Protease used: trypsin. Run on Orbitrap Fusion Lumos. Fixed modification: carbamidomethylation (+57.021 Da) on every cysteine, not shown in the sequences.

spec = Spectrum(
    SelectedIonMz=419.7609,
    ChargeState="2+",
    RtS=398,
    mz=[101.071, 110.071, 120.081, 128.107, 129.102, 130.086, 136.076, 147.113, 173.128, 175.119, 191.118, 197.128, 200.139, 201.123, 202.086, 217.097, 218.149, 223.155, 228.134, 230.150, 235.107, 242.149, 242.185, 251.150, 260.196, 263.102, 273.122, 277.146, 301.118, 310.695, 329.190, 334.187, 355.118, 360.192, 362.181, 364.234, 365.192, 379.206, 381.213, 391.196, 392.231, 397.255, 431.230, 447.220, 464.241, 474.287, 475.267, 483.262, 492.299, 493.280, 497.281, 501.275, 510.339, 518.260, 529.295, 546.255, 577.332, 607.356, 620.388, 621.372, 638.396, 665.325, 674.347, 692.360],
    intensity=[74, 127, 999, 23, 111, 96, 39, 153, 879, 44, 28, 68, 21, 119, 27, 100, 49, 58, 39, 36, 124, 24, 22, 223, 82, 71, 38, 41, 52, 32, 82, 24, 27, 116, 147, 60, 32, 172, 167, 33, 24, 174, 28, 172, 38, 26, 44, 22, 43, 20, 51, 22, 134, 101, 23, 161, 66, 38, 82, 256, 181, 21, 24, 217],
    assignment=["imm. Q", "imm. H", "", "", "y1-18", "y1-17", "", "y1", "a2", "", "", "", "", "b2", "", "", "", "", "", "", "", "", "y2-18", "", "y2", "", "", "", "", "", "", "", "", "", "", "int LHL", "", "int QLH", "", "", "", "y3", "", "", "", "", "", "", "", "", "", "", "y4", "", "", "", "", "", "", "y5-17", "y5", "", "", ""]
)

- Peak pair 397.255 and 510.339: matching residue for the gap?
  They sit 113.084 apart, and that matches leucine or isoleucine (L/I) (residue mass 113.084).

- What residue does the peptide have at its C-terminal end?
  That is lysine (K).

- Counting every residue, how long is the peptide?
  The peptide is 7 residues long.

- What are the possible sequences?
  SLQLHLK, 99%

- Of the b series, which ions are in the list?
  b2.